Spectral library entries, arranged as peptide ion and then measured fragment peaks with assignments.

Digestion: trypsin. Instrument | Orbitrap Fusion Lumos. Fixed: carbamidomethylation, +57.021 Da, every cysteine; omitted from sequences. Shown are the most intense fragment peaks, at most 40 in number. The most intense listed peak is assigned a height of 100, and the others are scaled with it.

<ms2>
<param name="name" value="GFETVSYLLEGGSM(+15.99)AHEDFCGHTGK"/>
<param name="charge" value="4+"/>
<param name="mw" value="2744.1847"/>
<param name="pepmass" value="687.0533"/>
<mz>110.071 120.080 129.102 136.075 159.091 173.128 177.102 205.097 223.107 251.101 305.181 364.186 417.174 671.305 739.478 766.336 775.307 806.355 860.985 879.416 921.389 958.484 1050.439 1087.528 1187.490 1188.557 1258.525 1524.627 1542.634 1589.599 1606.630 1653.671 1671.678 1717.667 1721.941 1735.676 1784.769 1848.761 1961.839 2211.926</mz>
<int>13 34 17 20 14 11 67 20 16 16 18 14 13 13 10 12 11 10 12 11 12 14 11 15 16 14 14 14 50 16 100 29 29 39 23 73 33 57 25 10</int>
<annotation>"H immonium" "F immonium" "y1-18" "Y immonium" "" "" "a2" "b2" "int(SY-28)" "int(SY)" "y3" "int(SYL)" "b4-18" "" "" "b7-18" "y14^2+" "y7" "" "b8-18" "y8" "" "y9" "" "y10" "" "y11" "" "y15-64" "y15-17" "y15" "" "y16-64" "y16-18" "" "y16" "y17-64" "y17" "y18" "y20"</annotation>
</ms2>
ID confidence: 0.99